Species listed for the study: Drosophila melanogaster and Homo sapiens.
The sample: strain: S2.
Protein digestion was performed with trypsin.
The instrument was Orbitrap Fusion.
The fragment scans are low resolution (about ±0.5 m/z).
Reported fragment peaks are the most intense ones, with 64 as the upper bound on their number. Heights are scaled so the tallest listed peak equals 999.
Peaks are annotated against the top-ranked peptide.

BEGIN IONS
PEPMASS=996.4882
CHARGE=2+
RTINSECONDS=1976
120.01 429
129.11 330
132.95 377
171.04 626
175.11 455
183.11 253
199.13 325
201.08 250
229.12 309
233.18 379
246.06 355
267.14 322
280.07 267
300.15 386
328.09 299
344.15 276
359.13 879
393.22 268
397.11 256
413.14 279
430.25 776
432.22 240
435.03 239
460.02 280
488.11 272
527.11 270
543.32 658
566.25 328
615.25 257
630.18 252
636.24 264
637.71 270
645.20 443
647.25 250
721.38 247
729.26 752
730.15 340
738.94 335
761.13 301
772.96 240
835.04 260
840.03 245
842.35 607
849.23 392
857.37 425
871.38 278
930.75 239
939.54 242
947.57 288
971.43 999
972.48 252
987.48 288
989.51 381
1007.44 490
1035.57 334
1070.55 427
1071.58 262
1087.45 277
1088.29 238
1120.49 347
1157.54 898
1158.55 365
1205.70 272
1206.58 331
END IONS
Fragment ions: 175.11: y1 +R; 246.06: y2 +A; 359.13: y3 +L; 430.25: y4 +A; 543.32: y5 +L; 729.26: y6 +W; 842.35: y7 +L; 971.43: y8 +E; 1070.55: y9 +V; 1157.54: y10 +S; 630.18: y11^2 +T; 171.04: b2 +AV; 300.15: b3 +E; 460.02: b4 +C(+57.02); 835.04: b7 +C(+57.02)NT; 413.14: y4-NH3; 432.22: a4; 987.48: p-H2O^2; 730.15: y6 isotope; 972.48: y8 isotope; 1071.58: y9 isotope; 1158.55: y10 isotope
Call: AVEC(+57.02)C(+57.02)NTSVELWLALAR
Reliability: 99%
Modifications: carbamidomethylation on C4 and carbamidomethylation on C5; Formula: C85H138N24O27S2; Mass error: +0.7 ppm; Backbone bonds with an ion: 14 of 16; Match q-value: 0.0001; Order not fixed by the main ion series: A1-V2, C5-N6